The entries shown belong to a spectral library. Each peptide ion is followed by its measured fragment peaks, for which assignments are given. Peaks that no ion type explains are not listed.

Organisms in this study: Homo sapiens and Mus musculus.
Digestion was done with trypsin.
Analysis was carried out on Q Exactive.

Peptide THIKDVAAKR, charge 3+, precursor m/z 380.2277
445.2888 Th / 100 y4
239.1140 Th / 93 b2
374.2537 Th / 78 y3
346.5457 Th / 70 y9^3+
272.6820 Th / 59 y5^2+
84.0814 Th / 50 K-17 immonium
659.3842 Th / 47 y6
450.7852 Th / 46 y8^2+
175.1192 Th / 45 y1
394.2432 Th / 38 y7^2+
86.0970 Th / 32 L/I immonium
223.1478 Th / 32 y4^2+
110.0716 Th / 30 H immonium
352.1975 Th / 23 b3
544.3574 Th / 21 y5
595.3209 Th / 20 b5
303.2139 Th / 19 y2
298.1639 Th / 15 b5^2+
577.3105 Th / 14 b5-18
143.0818 Th / 10 internal-AA
787.4786 Th / 10 y7
187.6295 Th / 10 y3^2+
211.1193 Th / 10 a2
357.2157 Th / 10 internal-IKD
519.3135 Th / 9 y9^2+
347.6977 Th / 8 b6^2+
251.1513 Th / 8 internal-HI
242.1866 Th / 8 internal-IK
171.1125 Th / 8 internal-VA
221.1033 Th / 7 b2-18
143.1181 Th / 7 internal-VA-28
385.7303 Th / 7 y7-17^2+
289.1598 Th / 7 b5-18^2+
482.7874 Th / 6 b9^2+
286.1871 Th / 6 y2-17
200.1399 Th / 5 internal-AK
494.2747 Th / 5 internal-HIKD
115.0872 Th / 5 internal-AA-28
112.0875 Th / 5 R-17 immonium
480.2959 Th / 5 b4
101.1080 Th / 4 K immonium
330.1982 Th / 4 y6^2+
88.0401 Th / 3 D immonium
694.3918 Th / 3 b6
Conf.: 99%

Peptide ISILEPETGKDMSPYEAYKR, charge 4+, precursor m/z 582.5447
886.4194 Th / 100 y15^2+
173.1284 Th / 78 a2
201.1233 Th / 68 b2
591.2818 Th / 44 y15^3+
926.4719 Th / 31 y7
628.2917 Th / 25 internal-PETGKD
175.1188 Th / 24 y1
773.3677 Th / 24 y13^2+
463.7401 Th / 23 y7^2+
666.3550 Th / 19 y5
314.2068 Th / 18 b3
537.3135 Th / 18 y4
941.9372 Th / 17 y16-18^2+
1007.4846 Th / 17 y17^2+
296.1964 Th / 16 b3-18
829.4161 Th / 15 y6
1013.5015 Th / 12 y8
722.8478 Th / 10 y12^2+
1259.5747 Th / 10 y10
837.8947 Th / 10 y14^2+
466.2776 Th / 10 y3
1144.5500 Th / 10 y9
950.9445 Th / 9 y16^2+
183.1125 Th / 7 b2-18
513.2690 Th / 6 internal-PETGK
328.1487 Th / 6 internal-PET
443.2498 Th / 6 internal-SILE
356.2180 Th / 5 internal-ILE
Conf.: 99%

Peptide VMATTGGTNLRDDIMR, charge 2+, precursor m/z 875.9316
419.2429 Th / 100 y3
175.1187 Th / 84 y1
1332.6219 Th / 62 b13
867.4223 Th / 48 precursor-17^2+
534.2702 Th / 45 y4
1217.5952 Th / 29 b12
866.9320 Th / 29 precursor-18^2+
203.1209 Th / 29 a2
231.1158 Th / 29 b2
1331.6365 Th / 18 y12-17
1230.5925 Th / 18 y11-17
649.3020 Th / 14 y5
302.1510 Th / 13 b3
1503.7214 Th / 12 y14-17
1576.7427 Th / 10 b15
760.8786 Th / 10 y14^2+
1173.5667 Th / 10 y10-17
1432.6870 Th / 9 y13-17
306.1582 Th / 9 y2
486.2386 Th / 8 b5-18
725.3566 Th / 7 y13^2+
1102.5667 Th / 7 b11
826.4027 Th / 7 y15^2+
330.1433 Th / 6 internal-GGTN
788.3698 Th / 6 y6-17
289.1322 Th / 6 y2-17
158.0918 Th / 6 y1-17
674.8344 Th / 6 y12^2+
1548.7543 Th / 6 a15
1445.7120 Th / 5 b14
666.3273 Th / 5 y12-17^2+
624.3127 Th / 5 y11^2+
157.1083 Th / 5 y1-18
Conf.: 99%

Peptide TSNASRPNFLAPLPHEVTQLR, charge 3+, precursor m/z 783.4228
490.2693 Th / 100 y8^2+
979.5315 Th / 88 y8
1159.5846 Th / 65 b11
1369.7235 Th / 41 b13
1189.6698 Th / 35 y10
745.4207 Th / 32 y6
235.1190 Th / 24 internal-PH
595.3386 Th / 23 y10^2+
441.7430 Th / 21 y7^2+
882.4822 Th / 20 y7
488.2354 Th / 18 b9^2+
580.2966 Th / 16 b11^2+
1088.5508 Th / 15 b10
616.3771 Th / 15 y5
1341.7302 Th / 15 a13
975.4677 Th / 14 b9
183.1490 Th / 13 internal-PL-28
544.7781 Th / 12 b10^2+
175.1188 Th / 11 y1
628.8217 Th / 9 b12^2+
1092.6232 Th / 9 y9
1131.5935 Th / 9 a11
517.3084 Th / 8 y4
211.1440 Th / 8 internal-PL
481.2654 Th / 8 y8-18^2+
1260.7108 Th / 7 y11
777.7465 Th / 6 precursor-17^3+
207.1241 Th / 6 internal-PH-28
631.3600 Th / 6 y11^2+ M+1
630.8557 Th / 6 y11^2+
189.0869 Th / 6 b2
828.3937 Th / 4 b8
571.7864 Th / 4 b11-17^2+
866.9437 Th / 4 b16^2+
364.1623 Th / 4 internal-PHE
536.2708 Th / 4 b10-17^2+
161.0922 Th / 4 a2
802.4194 Th / 4 b15^2+
169.0974 Th / 4 internal-AP
1080.5951 Th / 4 y19^2+
962.5141 Th / 4 y8-17
173.1287 Th / 3 internal-VT-28
201.1238 Th / 3 internal-VT
617.3021 Th / 3 b6
1060.5538 Th / 3 a10
916.4796 Th / 3 b17^2+
546.8141 Th / 3 y9^2+
571.2936 Th / 3 b11-18^2+
374.1701 Th / 3 b4
414.7003 Th / 2 b8^2+
479.2321 Th / 2 b9-18^2+
535.7699 Th / 2 b10-18^2+
Conf.: 99%